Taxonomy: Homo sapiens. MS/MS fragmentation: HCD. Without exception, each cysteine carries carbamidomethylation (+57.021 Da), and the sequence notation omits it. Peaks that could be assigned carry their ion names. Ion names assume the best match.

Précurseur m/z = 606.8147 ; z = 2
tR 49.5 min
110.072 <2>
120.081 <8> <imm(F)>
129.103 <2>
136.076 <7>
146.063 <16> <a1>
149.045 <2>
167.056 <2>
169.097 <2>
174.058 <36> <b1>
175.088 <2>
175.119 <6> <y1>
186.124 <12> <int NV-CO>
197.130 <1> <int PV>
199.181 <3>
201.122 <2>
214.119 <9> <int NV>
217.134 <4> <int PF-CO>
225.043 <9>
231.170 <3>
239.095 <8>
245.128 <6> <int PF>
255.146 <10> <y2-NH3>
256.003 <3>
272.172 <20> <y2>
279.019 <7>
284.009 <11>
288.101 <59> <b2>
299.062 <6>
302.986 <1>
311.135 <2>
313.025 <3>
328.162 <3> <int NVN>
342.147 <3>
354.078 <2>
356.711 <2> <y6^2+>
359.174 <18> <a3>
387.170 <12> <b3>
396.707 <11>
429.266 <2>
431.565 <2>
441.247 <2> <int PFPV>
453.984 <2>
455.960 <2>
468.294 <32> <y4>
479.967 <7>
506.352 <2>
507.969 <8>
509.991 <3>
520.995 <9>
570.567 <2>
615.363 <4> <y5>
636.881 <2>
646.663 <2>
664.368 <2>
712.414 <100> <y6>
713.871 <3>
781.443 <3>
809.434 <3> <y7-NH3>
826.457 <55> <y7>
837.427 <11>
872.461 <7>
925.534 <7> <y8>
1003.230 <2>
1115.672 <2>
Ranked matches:
#1 (ac)-MNVNPFPVPR (very high, 99%)
Mods: acetylation on the N-terminus
Calculated monoisotopic mass: 1211.6121 Da
Share of listed intensity explained: 72%
Bond coverage: 8 of 9
From protein: Evolutionarily conserved signaling intermediate in Toll pathway, mitochondrial (ECSIT, Q9BQ95)
Measured neutral mass: 1211.615 Da